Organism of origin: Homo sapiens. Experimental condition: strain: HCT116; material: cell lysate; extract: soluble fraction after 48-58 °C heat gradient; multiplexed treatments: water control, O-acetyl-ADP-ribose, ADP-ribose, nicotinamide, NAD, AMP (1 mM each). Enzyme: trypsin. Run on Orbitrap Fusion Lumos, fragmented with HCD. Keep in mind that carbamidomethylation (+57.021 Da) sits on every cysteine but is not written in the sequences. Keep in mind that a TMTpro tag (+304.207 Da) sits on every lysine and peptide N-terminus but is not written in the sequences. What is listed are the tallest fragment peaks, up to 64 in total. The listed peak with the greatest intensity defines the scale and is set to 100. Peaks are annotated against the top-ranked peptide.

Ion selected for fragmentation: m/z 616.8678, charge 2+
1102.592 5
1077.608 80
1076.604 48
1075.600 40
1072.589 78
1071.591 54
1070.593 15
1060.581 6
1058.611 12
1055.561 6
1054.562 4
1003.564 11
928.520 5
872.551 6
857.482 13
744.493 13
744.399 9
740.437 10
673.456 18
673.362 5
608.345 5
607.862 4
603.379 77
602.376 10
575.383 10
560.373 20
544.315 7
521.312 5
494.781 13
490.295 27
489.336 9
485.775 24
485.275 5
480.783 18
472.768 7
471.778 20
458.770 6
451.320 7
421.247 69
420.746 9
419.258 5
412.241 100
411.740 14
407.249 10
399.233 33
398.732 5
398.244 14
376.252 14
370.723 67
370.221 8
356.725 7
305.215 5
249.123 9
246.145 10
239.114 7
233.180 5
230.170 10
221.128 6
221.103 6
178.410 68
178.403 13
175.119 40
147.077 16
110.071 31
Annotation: y1 +R (175.119), y6 (673.362), y7 +A (744.399), y8 +L (857.482), b1 +A (376.252), b2 +L (489.336), b3 +A (560.373), b4 +L (673.456), b5 +A (744.493), b6 +Q (872.551), b8 +AD (1058.611), parent-H2O 2+ (607.862), intact tag (305.215)
Ranked matches:
1. ALALAQADR (0.90)
PTMs: only the fixed ones
Precursor mass error: +0.1 ppm
Backbone bonds with an ion: 7 of 8
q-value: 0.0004
Protein match: Protein CIP2A (CIP2A, Q8TCG1)
Species: Homo sapiens
Neutral mass: 1231.721 Da
Residues the ladder does not order: A7-D8